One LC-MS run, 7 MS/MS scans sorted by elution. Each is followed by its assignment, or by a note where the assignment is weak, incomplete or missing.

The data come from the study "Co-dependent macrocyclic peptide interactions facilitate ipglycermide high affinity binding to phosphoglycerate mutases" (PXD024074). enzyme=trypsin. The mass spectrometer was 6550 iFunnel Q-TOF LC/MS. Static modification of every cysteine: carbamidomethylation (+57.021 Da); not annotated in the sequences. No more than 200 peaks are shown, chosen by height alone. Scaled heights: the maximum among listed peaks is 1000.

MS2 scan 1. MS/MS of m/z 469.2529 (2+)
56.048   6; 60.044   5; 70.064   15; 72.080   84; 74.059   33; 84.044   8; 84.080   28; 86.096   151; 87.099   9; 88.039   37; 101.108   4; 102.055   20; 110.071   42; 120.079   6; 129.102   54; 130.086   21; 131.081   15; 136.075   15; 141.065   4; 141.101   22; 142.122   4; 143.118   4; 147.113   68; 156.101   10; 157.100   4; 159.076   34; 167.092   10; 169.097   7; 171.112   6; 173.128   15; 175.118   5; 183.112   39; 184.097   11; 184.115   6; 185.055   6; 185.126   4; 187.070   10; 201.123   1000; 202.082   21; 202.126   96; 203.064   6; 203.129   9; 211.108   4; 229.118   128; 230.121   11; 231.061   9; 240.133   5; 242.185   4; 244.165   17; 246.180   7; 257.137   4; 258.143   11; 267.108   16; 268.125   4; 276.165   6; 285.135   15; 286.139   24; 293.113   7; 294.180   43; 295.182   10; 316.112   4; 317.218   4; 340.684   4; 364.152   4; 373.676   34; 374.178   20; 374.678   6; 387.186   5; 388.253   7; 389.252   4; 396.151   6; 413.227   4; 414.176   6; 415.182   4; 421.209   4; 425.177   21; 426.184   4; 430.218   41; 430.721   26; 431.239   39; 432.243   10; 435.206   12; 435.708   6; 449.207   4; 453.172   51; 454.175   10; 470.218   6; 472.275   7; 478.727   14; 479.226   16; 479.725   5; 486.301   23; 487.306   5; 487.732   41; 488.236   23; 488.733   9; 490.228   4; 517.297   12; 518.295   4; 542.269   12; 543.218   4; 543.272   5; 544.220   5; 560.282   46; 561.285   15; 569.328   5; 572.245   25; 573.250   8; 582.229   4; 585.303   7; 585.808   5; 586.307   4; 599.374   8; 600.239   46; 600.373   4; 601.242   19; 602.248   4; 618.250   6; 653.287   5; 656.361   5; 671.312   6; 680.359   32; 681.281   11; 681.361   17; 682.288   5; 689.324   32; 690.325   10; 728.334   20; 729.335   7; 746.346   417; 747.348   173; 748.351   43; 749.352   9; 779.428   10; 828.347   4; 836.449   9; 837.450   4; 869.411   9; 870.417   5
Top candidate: TGVYEAAVK
Reliability: favoured, 65%
Alternatives: other, outside chance, 35%
Peak assignments:
72.080 → imm(V)
74.059 → a1
84.044 → imm(E-H2O)
84.080 → imm(K-NH3)
101.108 → imm(K)
102.055 → imm(E)
129.102 → y1-H2O
130.086 → y1-NH3
131.081 → a2
136.075 → imm(Y)
141.065 → b2-H2O
147.113 → y1
159.076 → b2
240.133 → b3-H2O
246.180 → y2
258.143 → b3
317.218 → y3
340.684 → y6++
388.253 → y4
421.209 → b4
517.297 → y5
518.295 → y5 13C
680.359 → y6
681.361 → y6 13C
779.428 → y7
836.449 → y8
837.450 → y8 13C

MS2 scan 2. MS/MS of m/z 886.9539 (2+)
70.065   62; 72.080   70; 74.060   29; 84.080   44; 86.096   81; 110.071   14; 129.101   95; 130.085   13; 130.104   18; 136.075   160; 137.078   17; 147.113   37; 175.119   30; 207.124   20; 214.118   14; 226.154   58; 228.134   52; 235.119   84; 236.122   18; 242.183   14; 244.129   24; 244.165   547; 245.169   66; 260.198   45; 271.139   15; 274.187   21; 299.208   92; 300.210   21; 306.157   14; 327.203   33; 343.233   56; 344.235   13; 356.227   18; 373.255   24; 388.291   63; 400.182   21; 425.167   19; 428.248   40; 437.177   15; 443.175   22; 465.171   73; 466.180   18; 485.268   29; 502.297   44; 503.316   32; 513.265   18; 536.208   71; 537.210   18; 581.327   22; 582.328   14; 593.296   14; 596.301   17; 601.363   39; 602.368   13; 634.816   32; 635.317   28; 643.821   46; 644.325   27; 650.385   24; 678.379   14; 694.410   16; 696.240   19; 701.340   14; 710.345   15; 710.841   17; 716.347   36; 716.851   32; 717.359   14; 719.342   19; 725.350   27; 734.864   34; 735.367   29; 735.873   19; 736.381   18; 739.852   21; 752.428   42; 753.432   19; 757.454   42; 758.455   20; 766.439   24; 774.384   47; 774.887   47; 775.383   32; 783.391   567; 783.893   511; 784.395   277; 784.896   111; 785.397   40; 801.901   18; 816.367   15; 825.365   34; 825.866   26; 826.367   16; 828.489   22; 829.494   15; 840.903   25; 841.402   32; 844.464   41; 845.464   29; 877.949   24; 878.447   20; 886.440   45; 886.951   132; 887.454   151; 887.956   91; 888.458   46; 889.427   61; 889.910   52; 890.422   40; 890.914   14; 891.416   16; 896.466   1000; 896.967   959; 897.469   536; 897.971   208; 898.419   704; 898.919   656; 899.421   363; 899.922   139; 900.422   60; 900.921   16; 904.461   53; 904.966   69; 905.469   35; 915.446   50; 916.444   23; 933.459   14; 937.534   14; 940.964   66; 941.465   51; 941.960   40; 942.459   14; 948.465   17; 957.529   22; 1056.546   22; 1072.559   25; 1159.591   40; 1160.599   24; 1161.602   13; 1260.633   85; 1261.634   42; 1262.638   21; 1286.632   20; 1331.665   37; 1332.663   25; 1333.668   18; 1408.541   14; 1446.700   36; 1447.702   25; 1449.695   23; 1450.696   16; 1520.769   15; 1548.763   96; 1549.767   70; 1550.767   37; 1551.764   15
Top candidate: IGGVGETSDEAGVVEVVR
Reliability: probable, 90%
Peak assignments:
72.080 → imm(V)
74.060 → imm(T)
86.096 → imm(L/I)
175.119 → y1
228.134 → b3
274.187 → y2
299.208 → a4
300.210 → a4 13C
327.203 → b4
356.227 → y3-NH3
373.255 → y3
485.268 → y4-NH3
502.297 → y4
513.265 → b6
596.301 → b7-H2O
601.363 → y5
602.368 → y5 13C
701.340 → b8
757.454 → y7
758.455 → y7 13C
801.901 → y16++
816.367 → b9
828.489 → y8
829.494 → y8 13C
877.949 → p-H2O++
878.447 → p-H2O++ 13C
886.951 → p++
887.454 → p++ 13C
887.956 → p++ 13C2
888.458 → p++ 13C3
957.529 → y9
1072.559 → y10
1159.591 → y11
1160.599 → y11 13C
1161.602 → y11 13C2
1260.633 → y12
1261.634 → y12 13C
1262.638 → y12 13C2
1446.700 → y14
1447.702 → y14 13C

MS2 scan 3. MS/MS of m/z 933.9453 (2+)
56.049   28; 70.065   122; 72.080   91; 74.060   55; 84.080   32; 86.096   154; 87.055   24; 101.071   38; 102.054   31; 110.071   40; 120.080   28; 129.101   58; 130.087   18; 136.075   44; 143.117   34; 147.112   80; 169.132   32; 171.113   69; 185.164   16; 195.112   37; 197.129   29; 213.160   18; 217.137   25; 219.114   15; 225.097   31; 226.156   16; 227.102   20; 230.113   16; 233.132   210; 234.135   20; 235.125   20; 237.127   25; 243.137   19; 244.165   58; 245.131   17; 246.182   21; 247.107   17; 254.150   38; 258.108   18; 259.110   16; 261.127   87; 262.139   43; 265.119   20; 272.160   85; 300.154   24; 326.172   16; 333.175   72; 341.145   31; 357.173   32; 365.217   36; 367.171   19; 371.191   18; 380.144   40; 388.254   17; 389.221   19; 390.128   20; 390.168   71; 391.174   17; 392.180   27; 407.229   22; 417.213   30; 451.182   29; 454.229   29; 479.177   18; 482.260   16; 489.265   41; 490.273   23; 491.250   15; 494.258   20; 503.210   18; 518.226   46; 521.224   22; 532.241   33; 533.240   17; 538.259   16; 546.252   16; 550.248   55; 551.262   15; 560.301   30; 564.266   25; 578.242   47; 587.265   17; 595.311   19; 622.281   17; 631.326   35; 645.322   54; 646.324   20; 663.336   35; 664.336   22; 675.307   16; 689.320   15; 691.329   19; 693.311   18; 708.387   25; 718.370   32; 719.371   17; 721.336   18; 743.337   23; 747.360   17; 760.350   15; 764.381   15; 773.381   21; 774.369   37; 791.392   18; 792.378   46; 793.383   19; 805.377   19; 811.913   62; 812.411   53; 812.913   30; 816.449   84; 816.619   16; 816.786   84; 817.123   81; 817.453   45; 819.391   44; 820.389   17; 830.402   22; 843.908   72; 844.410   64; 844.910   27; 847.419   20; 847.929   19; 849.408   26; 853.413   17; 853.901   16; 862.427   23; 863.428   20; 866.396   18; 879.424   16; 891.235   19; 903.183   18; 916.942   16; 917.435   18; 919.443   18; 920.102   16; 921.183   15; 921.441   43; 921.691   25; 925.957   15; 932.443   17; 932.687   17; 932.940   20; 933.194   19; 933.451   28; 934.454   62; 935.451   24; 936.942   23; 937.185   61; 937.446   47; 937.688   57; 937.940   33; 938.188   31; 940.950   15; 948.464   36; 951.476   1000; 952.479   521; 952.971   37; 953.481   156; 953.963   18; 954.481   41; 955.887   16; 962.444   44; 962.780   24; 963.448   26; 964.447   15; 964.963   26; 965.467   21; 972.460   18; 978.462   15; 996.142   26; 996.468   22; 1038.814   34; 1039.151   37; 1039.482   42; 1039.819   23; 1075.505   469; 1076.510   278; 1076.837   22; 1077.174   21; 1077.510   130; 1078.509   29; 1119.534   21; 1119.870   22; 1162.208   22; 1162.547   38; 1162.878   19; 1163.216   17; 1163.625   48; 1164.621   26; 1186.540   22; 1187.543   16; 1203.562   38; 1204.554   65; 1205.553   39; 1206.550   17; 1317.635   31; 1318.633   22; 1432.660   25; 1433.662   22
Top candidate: VATYDLQ(+0.98)PEMSAAGVADK
Reliability: secure, 99%
Peak assignments:
70.065 → imm(P)
72.080 → imm(V)
74.060 → imm(T)
84.080 → imm(K-NH3)
86.096 → imm(L/I)
102.054 → imm(E)
129.101 → y1-H2O
130.087 → y1-NH3
136.075 → imm(Y)
143.117 → a2
147.112 → y1
171.113 → b2
230.113 → int SAA
244.165 → a3
254.150 → b3-H2O
262.139 → y2
272.160 → b3
333.175 → y3
380.144 → int TYD
392.180 → int YDL
417.213 → b4-H2O
451.182 → int ATYD
489.265 → y5
490.273 → y5 13C
521.224 → int YDLQ(+0.98)
532.241 → b5-H2O
533.240 → b5-H2O 13C
538.259 → y11++
550.248 → b5
560.301 → y6
645.322 → b6-H2O
646.324 → b6-H2O 13C
663.336 → b6
664.336 → b6 13C
718.370 → y8
719.371 → y8 13C
764.381 → a7
774.369 → b7-H2O
792.378 → b7
793.383 → b7 13C
849.408 → y9
978.462 → y10
1075.505 → y11
1076.510 → y11 13C
1077.510 → y11 13C2
1078.509 → y11 13C3
1186.540 → y12-H2O
1187.543 → y12-H2O 13C
1204.554 → y12
1205.553 → y12 13C
1206.550 → y12 13C2
1317.635 → y13
1318.633 → y13 13C
1432.660 → y14
1433.662 → y14 13C

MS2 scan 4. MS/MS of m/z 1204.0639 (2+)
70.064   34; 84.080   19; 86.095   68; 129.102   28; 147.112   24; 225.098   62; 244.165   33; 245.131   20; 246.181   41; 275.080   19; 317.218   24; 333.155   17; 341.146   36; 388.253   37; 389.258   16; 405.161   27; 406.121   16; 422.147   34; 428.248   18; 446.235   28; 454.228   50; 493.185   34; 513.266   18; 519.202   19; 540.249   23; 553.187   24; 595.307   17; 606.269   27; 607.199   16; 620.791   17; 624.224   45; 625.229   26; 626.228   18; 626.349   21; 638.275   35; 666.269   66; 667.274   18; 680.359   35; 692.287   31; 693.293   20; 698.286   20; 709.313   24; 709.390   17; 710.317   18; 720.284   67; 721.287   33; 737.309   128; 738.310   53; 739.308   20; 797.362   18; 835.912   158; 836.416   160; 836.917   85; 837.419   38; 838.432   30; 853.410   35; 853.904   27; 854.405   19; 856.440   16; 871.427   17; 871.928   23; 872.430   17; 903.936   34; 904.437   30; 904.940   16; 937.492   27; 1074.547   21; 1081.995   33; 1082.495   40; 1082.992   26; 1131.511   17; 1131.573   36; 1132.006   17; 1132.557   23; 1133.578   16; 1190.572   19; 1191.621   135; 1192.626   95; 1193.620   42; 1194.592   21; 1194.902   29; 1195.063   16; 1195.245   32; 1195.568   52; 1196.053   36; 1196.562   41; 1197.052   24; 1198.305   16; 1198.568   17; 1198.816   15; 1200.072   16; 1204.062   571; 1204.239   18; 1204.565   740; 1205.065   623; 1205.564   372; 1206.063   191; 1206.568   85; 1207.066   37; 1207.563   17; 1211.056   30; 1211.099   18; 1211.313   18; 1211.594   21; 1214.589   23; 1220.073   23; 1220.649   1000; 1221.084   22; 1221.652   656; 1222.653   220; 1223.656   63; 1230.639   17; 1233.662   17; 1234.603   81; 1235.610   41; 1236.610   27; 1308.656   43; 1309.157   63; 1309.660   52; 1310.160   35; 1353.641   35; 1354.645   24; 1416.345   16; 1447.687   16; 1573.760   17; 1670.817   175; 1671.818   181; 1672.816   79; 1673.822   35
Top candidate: IMCNFAPPDMVGHTGVYEAAVK
Reliability: secure, 99%
Peak assignments:
70.064 → imm(P)
84.080 → imm(K-NH3)
86.095 → imm(L/I)
129.102 → y1-H2O
147.112 → y1
245.131 → b2
246.181 → y2
317.218 → y3
333.155 → int NFA
388.253 → y4
389.258 → y4 13C
405.161 → b3
406.121 → int MCN
422.147 → int CNF
493.185 → int CNFA
519.202 → b4
540.249 → int PPDMV
553.187 → int MCNF
638.275 → a5
666.269 → b5
667.274 → b5 13C
680.359 → y6
709.313 → a6
710.317 → a6 13C
720.284 → b6-NH3
721.287 → b6-NH3 13C
737.309 → b6
738.310 → b6 13C
739.308 → b6 13C2
835.912 → y16++
836.416 → y16++ 13C
836.917 → y16++ 13C2
837.419 → y16++ 13C3
871.427 → y17++
871.928 → y17++ 13C
872.430 → y17++ 13C2
937.492 → y9
1074.547 → y10
1081.995 → y20++
1082.495 → y20++ 13C
1082.992 → y20++ 13C2
1131.573 → y11
1195.063 → p-H2O++
1204.062 → p++
1204.565 → p++ 13C
1205.065 → p++ 13C2
1205.564 → p++ 13C3
1230.639 → y12
1573.760 → y15
1670.817 → y16
1671.818 → y16 13C
1672.816 → y16 13C2
1673.822 → y16 13C3

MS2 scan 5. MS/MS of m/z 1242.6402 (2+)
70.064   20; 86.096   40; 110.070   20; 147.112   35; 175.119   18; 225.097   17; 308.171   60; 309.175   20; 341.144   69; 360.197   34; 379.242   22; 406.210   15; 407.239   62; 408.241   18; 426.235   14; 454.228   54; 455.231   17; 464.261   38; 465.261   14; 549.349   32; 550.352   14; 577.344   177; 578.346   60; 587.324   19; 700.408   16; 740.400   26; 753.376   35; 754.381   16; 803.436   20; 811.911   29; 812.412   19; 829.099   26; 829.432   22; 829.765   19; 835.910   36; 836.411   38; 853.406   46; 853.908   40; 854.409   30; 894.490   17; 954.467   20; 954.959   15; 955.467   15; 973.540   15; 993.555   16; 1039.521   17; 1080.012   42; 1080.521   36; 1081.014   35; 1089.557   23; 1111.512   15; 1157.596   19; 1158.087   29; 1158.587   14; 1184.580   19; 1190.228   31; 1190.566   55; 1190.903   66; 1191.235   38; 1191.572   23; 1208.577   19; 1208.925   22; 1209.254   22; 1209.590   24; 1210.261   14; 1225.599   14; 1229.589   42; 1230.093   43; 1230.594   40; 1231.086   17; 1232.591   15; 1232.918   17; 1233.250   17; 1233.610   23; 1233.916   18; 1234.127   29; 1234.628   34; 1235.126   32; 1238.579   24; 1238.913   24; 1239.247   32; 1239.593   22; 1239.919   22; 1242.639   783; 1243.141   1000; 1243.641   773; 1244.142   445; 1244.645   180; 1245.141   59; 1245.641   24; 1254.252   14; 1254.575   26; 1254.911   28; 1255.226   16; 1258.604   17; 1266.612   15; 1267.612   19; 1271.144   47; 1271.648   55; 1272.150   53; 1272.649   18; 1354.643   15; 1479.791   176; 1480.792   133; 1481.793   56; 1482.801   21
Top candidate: GLHVGLPEGLMGNSEVGHLNIGAGR
Reliability: secure, 99%
Peak assignments:
70.064 → imm(P)
86.096 → imm(L/I)
110.070 → imm(H)
175.119 → y1
308.171 → b3
309.175 → b3 13C
360.197 → y4
379.242 → a4
407.239 → b4
408.241 → b4 13C
464.261 → b5
465.261 → b5 13C
549.349 → a6
550.352 → a6 13C
577.344 → b6
578.346 → b6 13C
587.324 → y6
700.408 → y7
803.436 → b8
894.490 → y9
954.467 → y19++
973.540 → b10
993.555 → y10
1039.521 → y21++
1157.596 → y23++
1234.127 → p-NH3++
1234.628 → p-NH3++ 13C
1235.126 → p-NH3++ 13C2
1242.639 → p++
1243.141 → p++ 13C
1243.641 → p++ 13C2
1244.142 → p++ 13C3

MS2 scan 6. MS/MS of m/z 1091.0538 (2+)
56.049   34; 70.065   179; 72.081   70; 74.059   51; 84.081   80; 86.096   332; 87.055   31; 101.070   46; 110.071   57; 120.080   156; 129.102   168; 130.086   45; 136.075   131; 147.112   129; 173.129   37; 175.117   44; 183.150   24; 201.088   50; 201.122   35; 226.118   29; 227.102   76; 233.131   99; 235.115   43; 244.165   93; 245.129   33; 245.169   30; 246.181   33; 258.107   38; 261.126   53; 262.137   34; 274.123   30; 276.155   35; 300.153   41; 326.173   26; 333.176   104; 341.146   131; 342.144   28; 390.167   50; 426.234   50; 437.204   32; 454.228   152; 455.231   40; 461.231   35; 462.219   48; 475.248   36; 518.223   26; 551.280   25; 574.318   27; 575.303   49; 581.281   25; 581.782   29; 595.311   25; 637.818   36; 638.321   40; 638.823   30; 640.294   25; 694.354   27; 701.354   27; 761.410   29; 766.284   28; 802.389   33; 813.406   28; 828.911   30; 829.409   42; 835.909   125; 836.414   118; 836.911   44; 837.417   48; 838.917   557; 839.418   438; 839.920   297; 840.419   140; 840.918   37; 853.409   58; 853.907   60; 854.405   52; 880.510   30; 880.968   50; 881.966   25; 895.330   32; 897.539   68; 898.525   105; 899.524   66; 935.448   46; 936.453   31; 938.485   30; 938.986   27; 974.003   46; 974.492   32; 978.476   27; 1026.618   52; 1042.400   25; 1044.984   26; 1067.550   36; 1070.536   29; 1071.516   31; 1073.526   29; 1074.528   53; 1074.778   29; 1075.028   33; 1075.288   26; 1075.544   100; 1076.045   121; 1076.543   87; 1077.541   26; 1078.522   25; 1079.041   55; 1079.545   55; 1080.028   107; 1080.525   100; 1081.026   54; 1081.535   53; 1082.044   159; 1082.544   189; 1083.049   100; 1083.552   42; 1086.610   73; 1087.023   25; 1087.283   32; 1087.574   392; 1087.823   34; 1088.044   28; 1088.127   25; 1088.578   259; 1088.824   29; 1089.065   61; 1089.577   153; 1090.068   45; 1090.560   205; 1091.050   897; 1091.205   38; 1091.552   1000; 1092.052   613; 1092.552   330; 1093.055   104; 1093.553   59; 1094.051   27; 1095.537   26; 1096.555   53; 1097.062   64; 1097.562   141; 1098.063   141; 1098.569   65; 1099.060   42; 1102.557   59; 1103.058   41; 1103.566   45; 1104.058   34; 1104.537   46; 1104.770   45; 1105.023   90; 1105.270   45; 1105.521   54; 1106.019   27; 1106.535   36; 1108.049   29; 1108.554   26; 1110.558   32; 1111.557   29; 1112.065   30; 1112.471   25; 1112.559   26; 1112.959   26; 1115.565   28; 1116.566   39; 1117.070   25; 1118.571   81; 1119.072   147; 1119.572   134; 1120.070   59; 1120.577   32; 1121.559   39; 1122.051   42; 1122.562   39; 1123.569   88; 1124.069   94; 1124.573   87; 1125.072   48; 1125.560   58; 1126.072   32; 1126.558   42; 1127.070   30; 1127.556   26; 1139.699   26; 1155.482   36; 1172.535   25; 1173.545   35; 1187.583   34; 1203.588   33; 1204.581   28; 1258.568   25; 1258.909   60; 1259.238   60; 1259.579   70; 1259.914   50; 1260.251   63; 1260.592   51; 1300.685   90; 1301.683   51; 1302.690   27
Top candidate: YAADETDEFLKPIILQ(+0.98)GEK
Reliability: secure, 98%
Peak assignments:
70.065 → imm(P)
74.059 → imm(T)
84.081 → imm(K-NH3)
86.096 → imm(L/I)
120.080 → imm(F)
129.102 → y1-H2O
130.086 → y1-NH3
136.075 → imm(Y)
147.112 → y1
258.107 → int AAD
276.155 → y2
300.153 → int LQ(+0.98)G
333.176 → y3
462.219 → y4
575.303 → y5
766.284 → b7
880.510 → y8-H2O
880.968 → y15++
895.330 → b8
898.525 → y8
899.524 → y8 13C
938.485 → y16++
938.986 → y16++ 13C
974.003 → y17++
1026.618 → y9
1042.400 → b9
1082.044 → p-H2O++
1082.544 → p-H2O++ 13C
1083.049 → p-H2O++ 13C2
1083.552 → p-H2O++ 13C3
1091.050 → p++
1091.552 → p++ 13C
1092.052 → p++ 13C2
1092.552 → p++ 13C3
1139.699 → y10
1155.482 → b10

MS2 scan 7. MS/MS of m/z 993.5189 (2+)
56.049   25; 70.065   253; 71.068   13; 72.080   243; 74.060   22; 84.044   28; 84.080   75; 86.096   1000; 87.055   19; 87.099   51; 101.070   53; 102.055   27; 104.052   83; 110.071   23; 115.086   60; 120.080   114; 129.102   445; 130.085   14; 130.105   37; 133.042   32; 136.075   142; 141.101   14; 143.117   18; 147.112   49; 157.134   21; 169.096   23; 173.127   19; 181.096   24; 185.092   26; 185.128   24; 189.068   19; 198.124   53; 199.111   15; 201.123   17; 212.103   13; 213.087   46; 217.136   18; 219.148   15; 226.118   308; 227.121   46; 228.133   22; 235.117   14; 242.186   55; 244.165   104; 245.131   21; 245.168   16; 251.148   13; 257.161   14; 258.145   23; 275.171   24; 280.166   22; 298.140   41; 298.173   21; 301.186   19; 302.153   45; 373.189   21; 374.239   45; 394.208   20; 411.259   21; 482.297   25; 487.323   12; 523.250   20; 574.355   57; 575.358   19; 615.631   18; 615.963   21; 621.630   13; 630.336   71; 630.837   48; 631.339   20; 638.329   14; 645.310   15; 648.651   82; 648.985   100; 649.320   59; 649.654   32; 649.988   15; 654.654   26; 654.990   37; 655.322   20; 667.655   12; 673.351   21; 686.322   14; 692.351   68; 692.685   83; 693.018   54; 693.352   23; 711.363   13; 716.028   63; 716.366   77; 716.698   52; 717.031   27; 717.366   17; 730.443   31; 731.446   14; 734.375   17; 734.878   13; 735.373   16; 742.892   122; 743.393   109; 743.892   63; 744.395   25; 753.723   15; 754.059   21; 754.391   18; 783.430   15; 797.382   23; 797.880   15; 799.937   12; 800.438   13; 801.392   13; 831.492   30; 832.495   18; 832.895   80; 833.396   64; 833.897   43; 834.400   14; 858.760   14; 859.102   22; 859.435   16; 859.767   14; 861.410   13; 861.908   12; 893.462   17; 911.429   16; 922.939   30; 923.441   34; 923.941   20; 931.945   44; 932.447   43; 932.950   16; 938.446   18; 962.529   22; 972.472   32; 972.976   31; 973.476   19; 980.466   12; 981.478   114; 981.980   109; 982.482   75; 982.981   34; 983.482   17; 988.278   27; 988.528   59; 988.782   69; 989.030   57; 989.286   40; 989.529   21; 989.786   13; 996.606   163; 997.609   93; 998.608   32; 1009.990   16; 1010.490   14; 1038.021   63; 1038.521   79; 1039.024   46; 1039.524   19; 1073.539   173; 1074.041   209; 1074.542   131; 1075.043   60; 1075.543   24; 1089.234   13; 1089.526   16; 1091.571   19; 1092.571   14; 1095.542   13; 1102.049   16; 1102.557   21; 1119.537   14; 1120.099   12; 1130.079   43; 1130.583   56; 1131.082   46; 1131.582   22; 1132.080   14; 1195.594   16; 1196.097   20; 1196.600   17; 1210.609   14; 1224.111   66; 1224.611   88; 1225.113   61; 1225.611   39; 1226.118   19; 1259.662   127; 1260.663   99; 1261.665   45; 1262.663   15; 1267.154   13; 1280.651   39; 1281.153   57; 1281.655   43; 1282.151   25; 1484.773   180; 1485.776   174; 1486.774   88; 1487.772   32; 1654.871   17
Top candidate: AIM(+15.99)GLPQPAEMTGVSIVQK
Reliability: secure, 99%
Peak assignments:
70.065 → imm(P)
71.068 → imm(P) 13C
72.080 → imm(V)
74.060 → imm(T)
84.044 → imm(E-H2O)
84.080 → imm(K-NH3)
86.096 → imm(L/I)
87.099 → imm(L/I) 13C
101.070 → imm(Q)
102.055 → imm(E)
104.052 → imm(M)
129.102 → y1-H2O
130.085 → y1-NH3
130.105 → y1-H2O 13C
147.112 → y1
157.134 → a2
185.128 → b2
257.161 → y2-H2O
258.145 → y2-NH3
275.171 → y2
298.140 → int PAE
374.239 → y3
394.208 → int PQPA
487.323 → y4
523.250 → int PQPAE
574.355 → y5
575.358 → y5 13C
630.336 → y12++
630.837 → y12++ 13C
631.339 → y12++ 13C2
730.443 → y7
731.446 → y7 13C
734.375 → y14-NH3++
734.878 → y14-NH3++ 13C
735.373 → y14-NH3++ 13C2
742.892 → y14++
743.393 → y14++ 13C
743.892 → y14++ 13C2
744.395 → y14++ 13C3
831.492 → y8
832.495 → y8 13C
962.529 → y9
1091.571 → y10
1092.571 → y10 13C
1259.662 → y12
1260.663 → y12 13C
1261.665 → y12 13C2
1262.663 → y12 13C3
1484.773 → y14
1485.776 → y14 13C
1486.774 → y14 13C2
1487.772 → y14 13C3
1654.871 → y16